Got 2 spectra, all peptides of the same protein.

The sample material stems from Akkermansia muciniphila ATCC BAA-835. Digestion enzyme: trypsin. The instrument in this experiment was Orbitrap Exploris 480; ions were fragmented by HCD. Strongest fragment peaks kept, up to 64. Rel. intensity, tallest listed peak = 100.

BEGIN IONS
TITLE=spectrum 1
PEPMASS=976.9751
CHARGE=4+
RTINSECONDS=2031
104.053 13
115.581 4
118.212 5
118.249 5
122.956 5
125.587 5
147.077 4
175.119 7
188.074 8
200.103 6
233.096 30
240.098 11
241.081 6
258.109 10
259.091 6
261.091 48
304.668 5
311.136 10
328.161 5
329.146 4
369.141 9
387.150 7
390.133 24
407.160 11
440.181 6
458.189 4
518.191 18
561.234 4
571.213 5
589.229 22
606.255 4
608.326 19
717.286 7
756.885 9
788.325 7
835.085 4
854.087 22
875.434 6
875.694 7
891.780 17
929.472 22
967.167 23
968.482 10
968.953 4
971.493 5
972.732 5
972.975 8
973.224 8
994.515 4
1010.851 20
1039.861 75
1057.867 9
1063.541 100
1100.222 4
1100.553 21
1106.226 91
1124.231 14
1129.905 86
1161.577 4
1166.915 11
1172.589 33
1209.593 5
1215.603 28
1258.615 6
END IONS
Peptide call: MEEQAQASMLLLGQARQQYSEGKYQEALDNYRR (confident)
Ion assignments: 104.05 -> imm(M), 175.12 -> y1, 200.10 -> QA internal, 233.10 -> a2, 240.10 -> EQ-H2O internal, 241.08 -> EE-H2O internal, 258.11 -> EQ internal, 259.09 -> EE internal, 261.09 -> b2, 304.67 -> y4(2+), 311.14 -> EQA-H2O internal, 328.16 -> QAQ internal, 329.15 -> EQA internal, 369.14 -> EEQ-H2O internal, 387.15 -> EEQ internal, 390.13 -> b3, 458.19 -> EEQA internal, 518.19 -> b4, 561.23 -> a5, 571.21 -> b5-H2O, 589.23 -> b5, 608.33 -> y4, 717.29 -> b6, 756.89 -> y12(2+), 788.33 -> b7, 835.09 -> y20(3+), 854.09 -> y21(3+), 891.78 -> y22(3+), 929.47 -> y23(3+), 967.17 -> y24(3+), 972.73 -> parent-NH3(4+), 972.98 -> parent-NH3(4+) isotope, 973.22 -> parent-NH3(4+) 2nd isotope, 1010.85 -> y25(3+), 1039.86 -> y26(3+), 1063.54 -> y27(3+), 1106.23 -> y28(3+), 1129.91 -> y29(3+), 1172.59 -> y30(3+), 1215.60 -> y31(3+), 1258.62 -> y32(3+)

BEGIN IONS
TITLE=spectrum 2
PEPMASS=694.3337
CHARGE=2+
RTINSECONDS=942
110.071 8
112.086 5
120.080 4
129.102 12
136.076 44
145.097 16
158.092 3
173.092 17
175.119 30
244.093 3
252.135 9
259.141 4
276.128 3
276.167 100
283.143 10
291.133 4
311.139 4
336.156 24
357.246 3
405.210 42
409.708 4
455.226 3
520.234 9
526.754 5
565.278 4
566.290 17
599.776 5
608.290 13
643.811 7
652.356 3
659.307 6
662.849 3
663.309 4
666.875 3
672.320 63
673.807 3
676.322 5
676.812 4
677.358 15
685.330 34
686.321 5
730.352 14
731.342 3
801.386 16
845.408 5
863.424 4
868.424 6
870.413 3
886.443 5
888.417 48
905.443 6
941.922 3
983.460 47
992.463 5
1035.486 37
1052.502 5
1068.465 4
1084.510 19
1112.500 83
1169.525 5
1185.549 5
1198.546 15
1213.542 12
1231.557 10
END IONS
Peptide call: TAYFSAARDETR (confident)
Ion assignments: 112.09 -> imm(R-NH3), 120.08 -> imm(F), 136.08 -> imm(Y), 145.10 -> a2, 158.09 -> y1-NH3, 173.09 -> b2, 175.12 -> y1, 259.14 -> y2-NH3, 276.17 -> y2, 283.14 -> YF-CO internal, 311.14 -> YF internal, 336.16 -> b3, 405.21 -> y3, 409.71 -> y7(2+), 520.23 -> y4, 526.75 -> y9(2+), 599.78 -> y10-NH3(2+), 608.29 -> y10(2+), 643.81 -> y11(2+), 659.31 -> y5-NH3, 685.33 -> parent-H2O(2+), 730.35 -> y6-NH3, 801.39 -> y7-NH3, 868.42 -> b8, 888.42 -> y8-NH3, 905.44 -> y8, 983.46 -> b9, 1035.49 -> y9-NH3, 1052.50 -> y9, 1084.51 -> a10, 1112.50 -> b10, 1185.55 -> a11, 1198.55 -> y10-NH3, 1213.54 -> b11

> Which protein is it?
Type II and III secretion system protein (Amuc_1638, B2UM14).

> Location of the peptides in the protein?
MEEQAQASMLLLGQARQQYSEGKYQEALDNYRR (37-69), TAYFSAARDETR (204-215).

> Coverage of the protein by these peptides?
5% of the protein: 45 of 833 residues.